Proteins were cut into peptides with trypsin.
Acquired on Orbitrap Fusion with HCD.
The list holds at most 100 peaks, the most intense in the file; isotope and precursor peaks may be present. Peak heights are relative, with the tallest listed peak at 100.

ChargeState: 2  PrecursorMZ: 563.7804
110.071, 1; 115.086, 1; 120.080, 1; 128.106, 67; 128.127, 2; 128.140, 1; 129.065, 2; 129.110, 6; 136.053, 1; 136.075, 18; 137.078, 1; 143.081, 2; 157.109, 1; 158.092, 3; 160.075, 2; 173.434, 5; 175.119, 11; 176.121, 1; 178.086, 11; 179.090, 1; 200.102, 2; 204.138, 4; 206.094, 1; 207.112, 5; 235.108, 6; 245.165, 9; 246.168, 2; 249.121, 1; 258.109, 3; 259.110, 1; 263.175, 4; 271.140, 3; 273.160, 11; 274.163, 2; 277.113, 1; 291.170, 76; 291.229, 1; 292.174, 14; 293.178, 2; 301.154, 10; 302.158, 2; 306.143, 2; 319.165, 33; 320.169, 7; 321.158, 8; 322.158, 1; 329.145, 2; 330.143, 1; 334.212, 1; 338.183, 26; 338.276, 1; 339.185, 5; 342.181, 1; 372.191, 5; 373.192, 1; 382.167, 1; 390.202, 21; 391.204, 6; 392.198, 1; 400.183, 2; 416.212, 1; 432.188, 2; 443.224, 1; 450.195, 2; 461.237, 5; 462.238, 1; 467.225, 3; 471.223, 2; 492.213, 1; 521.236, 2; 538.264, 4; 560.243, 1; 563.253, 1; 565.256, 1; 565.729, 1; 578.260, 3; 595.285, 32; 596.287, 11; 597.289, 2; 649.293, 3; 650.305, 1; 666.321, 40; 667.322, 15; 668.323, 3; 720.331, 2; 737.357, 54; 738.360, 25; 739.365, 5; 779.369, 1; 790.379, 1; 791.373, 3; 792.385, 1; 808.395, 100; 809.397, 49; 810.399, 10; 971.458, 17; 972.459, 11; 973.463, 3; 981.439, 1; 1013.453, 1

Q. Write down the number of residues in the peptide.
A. 10 residues long.

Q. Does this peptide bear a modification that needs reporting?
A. Yes. Reportable: acetylation on the N-terminus.

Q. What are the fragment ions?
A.
y1: 175.119
y2: 338.183
y3: 467.225
y4: 538.264
y5: 595.285
y6: 666.321
y7: 737.357
y8: 808.395
y9: 971.458
b2: 319.165
b3: 390.202
b4: 461.237
y1-18: 157.109
y1-17: 158.092
y2-18: 320.169
y2-17: 321.158
y3-17: 450.195
y4-17: 521.236
y5-17: 578.260
y6-17: 649.293
y7-17: 720.331
y8-18: 790.379
y8-17: 791.373
b2-18: 301.154
b3-18: 372.191
b4-18: 443.224
a1: 128.106
a2: 291.170
internal AA-28: 115.086
internal AG: 129.065
internal AA: 143.081
internal AAG: 200.102
internal YA-28: 207.112
internal YA: 235.108
internal GAE: 258.109
internal AAAG: 271.140
internal YAA: 306.143
internal AGAE: 329.145
imm(Y): 136.075
imm(Y)+i: 137.078
y1+i: 176.121
a2+i: 292.174
a2+2i: 293.178
b2-18+i: 302.158
y2-17+i: 322.158
y2+i: 339.185
b3-18+i: 373.192
b3+i: 391.204
b4+i: 462.238
y5+i: 596.287
y5+2i: 597.289
y6+i: 667.322
y6+2i: 668.323
y7+i: 738.360
y7+2i: 739.365
y8+i: 809.397
y8+2i: 810.399
y9+i: 972.459
y9+2i: 973.463

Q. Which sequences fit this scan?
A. [+42.0106]-LYAAAGAEYR - 85%

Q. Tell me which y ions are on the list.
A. y1, y2, y3, y4, y5, y6, y7, y8 and y9.

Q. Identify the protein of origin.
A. Major outer membrane protein (HMPREF0397_1003, D5RCR8), residues 332 to 341.

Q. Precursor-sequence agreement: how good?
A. The expected m/z is 563.7800, making the error +0.7 ppm.